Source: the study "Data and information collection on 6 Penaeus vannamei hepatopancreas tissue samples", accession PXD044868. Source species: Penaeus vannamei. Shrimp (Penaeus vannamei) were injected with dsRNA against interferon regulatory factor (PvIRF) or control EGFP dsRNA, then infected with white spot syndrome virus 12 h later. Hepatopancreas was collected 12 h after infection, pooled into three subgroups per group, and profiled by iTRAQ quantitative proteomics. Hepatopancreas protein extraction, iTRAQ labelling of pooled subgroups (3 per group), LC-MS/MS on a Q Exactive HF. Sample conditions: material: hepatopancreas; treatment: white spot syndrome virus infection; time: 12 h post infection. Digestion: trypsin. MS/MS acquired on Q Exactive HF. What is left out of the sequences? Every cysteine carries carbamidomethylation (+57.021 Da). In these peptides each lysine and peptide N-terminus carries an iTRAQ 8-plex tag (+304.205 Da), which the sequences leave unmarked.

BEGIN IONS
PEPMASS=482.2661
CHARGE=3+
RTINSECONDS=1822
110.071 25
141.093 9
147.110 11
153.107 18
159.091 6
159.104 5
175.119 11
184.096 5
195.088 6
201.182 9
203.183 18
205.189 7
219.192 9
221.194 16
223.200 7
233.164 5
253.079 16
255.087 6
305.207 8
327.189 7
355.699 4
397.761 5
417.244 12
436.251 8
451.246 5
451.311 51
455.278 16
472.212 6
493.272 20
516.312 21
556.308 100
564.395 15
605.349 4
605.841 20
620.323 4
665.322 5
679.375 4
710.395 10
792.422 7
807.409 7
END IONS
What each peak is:
  175.119 y1 +R
  417.244 y3 +IE
  516.312 y4 +V
  327.189 y5²⁺ +H
  710.395 y6 +G
  355.699 y6²⁺
  436.251 b1 +M
  493.272 b2 +G
  792.422 b5 +LEG
  110.071 immonium H
ID: MGLEGHVIER
P(correct): 99%
Not ruled out: none
Modified residues: only the fixed ones | Error: -3.2 ppm | Bonds covered: 7 of 9